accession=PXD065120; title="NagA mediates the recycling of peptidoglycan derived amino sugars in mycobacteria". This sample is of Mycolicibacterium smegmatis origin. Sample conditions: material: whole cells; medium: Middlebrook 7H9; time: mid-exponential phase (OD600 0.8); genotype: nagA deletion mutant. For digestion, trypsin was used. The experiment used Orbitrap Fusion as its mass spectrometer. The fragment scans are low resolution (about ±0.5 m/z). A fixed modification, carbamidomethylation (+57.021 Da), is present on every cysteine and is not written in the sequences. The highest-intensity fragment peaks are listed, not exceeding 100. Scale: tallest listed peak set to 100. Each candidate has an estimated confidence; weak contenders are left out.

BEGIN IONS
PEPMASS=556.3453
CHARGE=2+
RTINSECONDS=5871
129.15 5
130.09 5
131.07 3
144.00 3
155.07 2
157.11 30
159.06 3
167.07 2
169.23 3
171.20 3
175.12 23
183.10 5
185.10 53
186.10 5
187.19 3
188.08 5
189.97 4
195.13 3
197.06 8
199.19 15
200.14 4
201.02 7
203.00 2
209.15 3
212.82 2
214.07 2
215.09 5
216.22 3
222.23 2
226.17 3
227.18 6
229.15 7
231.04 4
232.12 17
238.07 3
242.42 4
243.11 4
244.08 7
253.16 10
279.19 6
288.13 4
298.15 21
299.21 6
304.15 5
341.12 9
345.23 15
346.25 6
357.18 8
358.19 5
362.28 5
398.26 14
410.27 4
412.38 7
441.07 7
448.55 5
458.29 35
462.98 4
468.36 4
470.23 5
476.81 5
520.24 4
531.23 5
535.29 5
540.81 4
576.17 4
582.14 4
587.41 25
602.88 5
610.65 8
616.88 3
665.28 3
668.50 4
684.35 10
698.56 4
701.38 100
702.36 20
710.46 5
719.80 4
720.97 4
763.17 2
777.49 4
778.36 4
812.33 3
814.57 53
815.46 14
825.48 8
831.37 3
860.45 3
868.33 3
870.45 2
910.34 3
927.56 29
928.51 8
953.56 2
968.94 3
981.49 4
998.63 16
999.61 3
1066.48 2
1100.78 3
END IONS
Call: LALLNEILGR - high, 99%
Modifications: none | Explained intensity: 56% | Protein's organism: Mycolicibacterium smegmatis | Observed mass: 1110.676 Da | Residues the ladder does not order: none
Marked peaks: 157.11 a2 or y1-H2O | 167.07 b2-H2O | 175.12 y1 | 185.10 b2 | 215.09 y2-NH3 | 232.12 y2 | 298.15 b3 | 345.23 y3 | 458.29 y4 | 587.41 y5 | 684.35 y6-NH3 | 701.38 y6 | 702.36 y6 isotope | 814.57 y7 | 815.46 y7 isotope | 927.56 y8 | 928.51 y8 isotope | 998.63 y9 | 999.61 y9 isotope